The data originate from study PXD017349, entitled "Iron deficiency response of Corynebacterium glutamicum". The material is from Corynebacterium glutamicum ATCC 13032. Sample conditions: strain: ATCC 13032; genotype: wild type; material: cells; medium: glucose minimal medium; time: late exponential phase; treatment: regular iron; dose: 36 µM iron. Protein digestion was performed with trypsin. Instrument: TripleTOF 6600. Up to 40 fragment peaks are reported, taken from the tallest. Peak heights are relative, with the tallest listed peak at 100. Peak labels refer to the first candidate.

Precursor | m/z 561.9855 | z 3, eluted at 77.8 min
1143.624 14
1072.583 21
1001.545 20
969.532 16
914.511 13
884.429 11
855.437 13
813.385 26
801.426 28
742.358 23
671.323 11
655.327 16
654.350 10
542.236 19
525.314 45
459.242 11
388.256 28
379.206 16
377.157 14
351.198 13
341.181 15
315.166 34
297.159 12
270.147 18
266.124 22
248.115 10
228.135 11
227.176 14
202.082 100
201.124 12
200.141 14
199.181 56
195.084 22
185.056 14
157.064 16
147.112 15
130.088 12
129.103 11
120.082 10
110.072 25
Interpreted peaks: 147.11 y1+ +K, 388.26 y4+ +GAI, 525.31 y5+ +H, 654.35 y6+ +E, 801.43 y7+ +F, 914.51 y8+ +L, 1001.55 y9+ +S, 1072.58 y10+ +A, 1143.62 y11+ +A, 227.18 b2+ +IL, 129.10 y1-H2O+, 130.09 y1-NH3+, 199.18 a2+, 266.12 HGA internal, 297.16 LSN-H2O internal, 315.17 LSN internal, 110.07 imm H, 120.08 imm F
What it could be:
- ILSNLAASLFEHGAIK [0.99]
Calculated monoisotopic mass: 1682.9356 Da | Precursor error: -0.5 ppm | Explained intensity: 48% | Bonds covered: 10 of 15 | Protein's organism: Corynebacterium glutamicum | Neutral mass: 1682.935 Da | Order not fixed by the main ion series: S3-L5, G13-I15